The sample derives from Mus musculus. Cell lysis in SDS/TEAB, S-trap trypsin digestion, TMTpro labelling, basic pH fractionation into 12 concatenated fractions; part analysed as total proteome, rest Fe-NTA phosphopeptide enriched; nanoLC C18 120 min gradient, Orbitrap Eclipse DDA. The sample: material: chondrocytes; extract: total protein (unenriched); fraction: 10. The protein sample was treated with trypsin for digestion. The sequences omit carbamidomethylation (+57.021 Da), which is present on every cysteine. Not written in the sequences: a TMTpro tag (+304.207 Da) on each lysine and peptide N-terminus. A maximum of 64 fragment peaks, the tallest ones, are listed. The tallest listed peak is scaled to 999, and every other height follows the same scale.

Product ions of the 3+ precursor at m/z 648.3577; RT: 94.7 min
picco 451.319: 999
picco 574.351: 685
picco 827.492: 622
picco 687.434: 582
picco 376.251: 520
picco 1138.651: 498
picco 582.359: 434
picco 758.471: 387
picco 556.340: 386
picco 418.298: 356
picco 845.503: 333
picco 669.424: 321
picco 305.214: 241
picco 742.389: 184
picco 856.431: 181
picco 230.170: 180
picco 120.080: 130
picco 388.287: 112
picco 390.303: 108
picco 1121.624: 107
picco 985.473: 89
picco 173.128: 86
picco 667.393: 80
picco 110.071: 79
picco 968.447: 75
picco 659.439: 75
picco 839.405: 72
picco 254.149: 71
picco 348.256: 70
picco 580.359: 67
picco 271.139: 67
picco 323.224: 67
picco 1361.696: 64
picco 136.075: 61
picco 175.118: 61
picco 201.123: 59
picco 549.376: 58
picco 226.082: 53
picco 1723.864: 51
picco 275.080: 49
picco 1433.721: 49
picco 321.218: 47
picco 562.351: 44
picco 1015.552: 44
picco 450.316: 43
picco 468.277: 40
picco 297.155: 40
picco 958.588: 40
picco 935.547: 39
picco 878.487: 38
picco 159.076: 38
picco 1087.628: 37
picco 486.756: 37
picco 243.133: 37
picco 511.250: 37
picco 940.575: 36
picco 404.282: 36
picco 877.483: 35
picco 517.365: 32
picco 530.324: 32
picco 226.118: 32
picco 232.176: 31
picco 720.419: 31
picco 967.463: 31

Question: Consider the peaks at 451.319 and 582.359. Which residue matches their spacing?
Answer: Delta = 131.040; match: methionine (M) (residue mass 131.040).

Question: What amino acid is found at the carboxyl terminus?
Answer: Lysine, i.e. K.

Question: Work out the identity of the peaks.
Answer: y1 at 451.32 | y2 at 582.36 | y3 at 742.39 | y4 at 856.43 | y5 at 985.47 | b1 at 376.25 | b3 at 574.35 | b4 at 687.43 | b5 at 758.47 | b6 at 845.50 | b7 at 958.59 | b8 at 1087.63 | b10 at 1361.70 | y4-NH3 at 839.41 | y5-H2O at 967.46 | y5-NH3 at 968.45 | b3-H2O at 556.34 | b4-H2O at 669.42 | b6-H2O at 827.49 | b7-H2O at 940.58 | a1 at 348.26 | a4 at 659.44 | AS internal at 159.08 | SL-CO internal at 173.13 | SL internal at 201.12 | LE internal at 243.13 | NC internal at 275.08 | whole tag at 305.21

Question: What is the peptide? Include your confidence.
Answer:
  APTLASLENCMK, probability 0.99

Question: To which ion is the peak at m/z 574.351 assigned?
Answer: The ion observed at m/z 574.351 is b3. It represents the first 3 residues (APT), charge 1+.

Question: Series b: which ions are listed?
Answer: b1, b3, b4, b5, b6, b7, b8 and b10.